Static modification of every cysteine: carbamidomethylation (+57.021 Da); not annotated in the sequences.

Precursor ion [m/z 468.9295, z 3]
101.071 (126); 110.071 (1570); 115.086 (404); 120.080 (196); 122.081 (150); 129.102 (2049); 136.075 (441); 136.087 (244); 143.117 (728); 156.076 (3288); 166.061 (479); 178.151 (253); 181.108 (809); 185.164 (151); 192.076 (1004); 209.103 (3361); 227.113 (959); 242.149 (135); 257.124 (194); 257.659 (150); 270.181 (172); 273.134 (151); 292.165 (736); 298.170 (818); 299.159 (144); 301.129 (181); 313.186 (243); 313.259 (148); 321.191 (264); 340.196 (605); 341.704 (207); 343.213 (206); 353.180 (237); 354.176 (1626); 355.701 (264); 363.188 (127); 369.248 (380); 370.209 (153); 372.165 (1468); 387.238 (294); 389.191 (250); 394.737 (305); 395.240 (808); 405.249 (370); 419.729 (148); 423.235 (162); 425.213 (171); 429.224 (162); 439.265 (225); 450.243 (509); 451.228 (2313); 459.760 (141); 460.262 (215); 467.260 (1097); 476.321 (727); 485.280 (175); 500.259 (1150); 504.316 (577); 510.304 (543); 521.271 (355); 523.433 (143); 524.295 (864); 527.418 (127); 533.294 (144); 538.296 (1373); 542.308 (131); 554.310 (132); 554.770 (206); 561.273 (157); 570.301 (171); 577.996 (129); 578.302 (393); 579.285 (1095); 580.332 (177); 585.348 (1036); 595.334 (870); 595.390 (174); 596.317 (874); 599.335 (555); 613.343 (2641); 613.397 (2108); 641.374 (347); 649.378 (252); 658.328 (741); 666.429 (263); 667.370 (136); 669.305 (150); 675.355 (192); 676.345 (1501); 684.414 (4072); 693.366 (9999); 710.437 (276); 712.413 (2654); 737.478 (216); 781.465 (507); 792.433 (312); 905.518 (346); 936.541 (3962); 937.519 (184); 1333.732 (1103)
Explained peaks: 101.071 immonium Q | 110.071 immonium H | 136.075 immonium Y | 156.076 y1 | 181.108 a2 | 209.103 b2 | 227.113 y2 | 242.149 internal QL | 257.124 internal QQ | 273.134 internal HY-CO | 292.165 internal YK | 298.170 b5-H2O++ | 301.129 internal HY | 313.186 internal QLA | 340.196 y3 | 354.176 internal PQQ | 370.209 internal QQL | 372.165 b3 | 405.249 internal YKL | 429.224 internal HYK | 450.243 y4-H2O | 451.228 y4-NH3 | 460.262 b8-H2O++ | 467.260 internal PQQL | 500.259 b4 | 504.316 internal YKLV | 533.294 b9++ | 538.296 internal PQQLA | 542.308 internal HYKL | 579.285 y5-NH3 | 585.348 a5 | 595.334 b5-H2O | 596.317 y5 | 613.343 b5 | 667.370 y11++ | 676.345 y6-NH3 | 684.414 a6 | 693.366 y6 | 712.413 b6 | 792.433 y7 | 905.518 y8 | 937.519 b8 | 1333.732 y11
Call: AHYKLVPQQLAH
Reliability: 99%
Mods: none
Elemental formula: C65H101N19O16
Monoisotopic mass: 1403.7674 Da
Share of listed intensity explained: 68%
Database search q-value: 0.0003
Source protein: Cytochrome c oxidase subunit 5B, mitochondrial (COX5B, P10606)
Order taken from the database: none

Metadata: Sample conditions: organism: Homo sapiens infected with Mycobacterium bovis BCG; strain: THP-1; material: macrophage-like cells (PMA-differentiated); treatment: infection with BCG-GFP; extract: HLA class I-bound peptides (W6/32 immunoprecipitation); fraction: pooled odd HPLC fractions. The workflow contained no protease digestion step. Spectra from Orbitrap Fusion Lumos.